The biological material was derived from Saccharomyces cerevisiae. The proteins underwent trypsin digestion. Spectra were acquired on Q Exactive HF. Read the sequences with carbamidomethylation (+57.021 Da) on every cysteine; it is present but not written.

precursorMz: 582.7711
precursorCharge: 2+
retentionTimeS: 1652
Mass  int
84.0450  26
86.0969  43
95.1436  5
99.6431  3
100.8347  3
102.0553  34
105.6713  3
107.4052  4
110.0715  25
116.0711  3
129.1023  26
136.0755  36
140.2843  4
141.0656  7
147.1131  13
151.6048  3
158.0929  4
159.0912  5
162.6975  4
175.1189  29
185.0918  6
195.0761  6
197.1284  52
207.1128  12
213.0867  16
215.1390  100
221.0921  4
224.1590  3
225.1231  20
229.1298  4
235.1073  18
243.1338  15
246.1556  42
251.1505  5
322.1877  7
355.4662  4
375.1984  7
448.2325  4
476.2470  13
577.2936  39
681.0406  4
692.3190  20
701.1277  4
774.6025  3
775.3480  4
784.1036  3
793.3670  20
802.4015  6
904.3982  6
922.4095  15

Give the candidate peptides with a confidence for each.
ELETDTTEAR [0.99]

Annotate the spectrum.
| m/z | ion |
|---|---|
| 215.1390 | a2 |
| 86.0969 | L/I immonium |
| 246.1556 | y2 |
| 577.2936 | y5 |
| 102.0553 | a1 |
| 175.1189 | y1 |
| 84.0450 | E-18 immonium |
| 692.3190 | y6 |
| 793.3670 | y7 |
| 225.1231 | b2-18 |
| 922.4095 | y8 |
| 243.1338 | b2 |
| 476.2470 | y4 |
| 375.1984 | y3 |
| 904.3982 | y8-18 |
| 158.0929 | y1-17 |
| 229.1298 | y2-17 |